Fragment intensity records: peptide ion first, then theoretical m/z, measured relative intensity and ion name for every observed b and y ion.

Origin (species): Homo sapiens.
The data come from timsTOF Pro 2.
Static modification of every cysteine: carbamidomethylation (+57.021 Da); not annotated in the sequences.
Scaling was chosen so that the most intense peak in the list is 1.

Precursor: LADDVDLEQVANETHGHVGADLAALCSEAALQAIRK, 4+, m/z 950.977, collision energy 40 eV
1. (300.155,0.450) "b3"
2. (400.261,0.422) "y7++"
3. (415.182,0.964) "b4"
4. (416.298,0.331) "y3"
5. (435.780,0.410) "y8++"
6. (487.335,0.458) "y4"
7. (514.251,0.817) "b5"
8. (543.817,0.797) "y10++"
9. (615.394,0.375) "y5"
10. (623.832,0.395) "y11++"
11. (629.278,1.000) "b6"
12. (680.374,0.371) "y12++"
13. (715.893,0.271) "y13++"
14. (728.478,0.267) "y6"
15. (742.362,0.689) "b7"
16. (751.411,0.383) "y14++"
17. (799.515,0.319) "y7"
18. (854.395,0.366) "b16++"
19. (865.467,0.661) "y16++"
20. (870.552,0.478) "y8"
21. (871.404,0.430) "b8"
22. (922.924,0.406) "b17++"
23. (929.496,0.410) "y18++"
24. (972.458,0.494) "b18++"
25. (979.030,0.526) "y19++"
26. (999.463,0.227) "b9"
27. (999.595,0.187) "y9"
28. (1036.488,0.331) "b20++"
29. (1076.071,0.279) "y21++"
30. (1086.627,0.402) "y10"
31. (1094.001,0.235) "b21++"
32. (1098.531,0.084) "b10"
33. (1144.600,0.339) "y22++"
34. (1169.568,0.311) "b11"
35. (1186.062,0.371) "b23++"
36. (1221.580,0.323) "b24++"
37. (1246.657,0.203) "y11"
38. (1278.122,0.398) "b25++"
39. (1359.741,0.036) "y12"
40. (1650.761,0.319) "b15"

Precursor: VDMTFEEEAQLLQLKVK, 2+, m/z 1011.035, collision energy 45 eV
1. (346.143,0.871) "b3"
2. (374.276,0.986) "y3"
3. (487.360,1.000) "y4"
4. (728.503,0.727) "y6"
5. (841.587,0.230) "y7"
6. (969.646,0.489) "y8"
7. (981.387,0.173) "b8"
8. (1040.683,0.166) "y9"
9. (1180.483,0.647) "b10"
10. (1293.567,0.353) "b11"

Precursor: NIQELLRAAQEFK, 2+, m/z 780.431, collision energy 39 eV
1. (294.181,0.963) "y2"
2. (356.193,0.652) "b3"
3. (423.224,0.933) "y3"
4. (485.235,0.771) "b4"
5. (551.282,0.674) "y4"
6. (598.320,1.000) "b5"
7. (622.320,0.763) "y5"
8. (693.357,0.370) "y6"
9. (711.404,0.785) "b6"
10. (849.458,0.970) "y7"
11. (867.505,0.519) "b7"
12. (938.542,0.541) "b8"
13. (962.542,0.400) "y8"
14. (1009.579,0.333) "b9"
15. (1075.626,0.526) "y9"
16. (1137.637,0.355) "b10"
17. (1204.668,0.422) "y10"
18. (1266.680,1.000) "b11"
19. (1332.727,0.407) "y11"
20. (1413.749,0.089) "b12"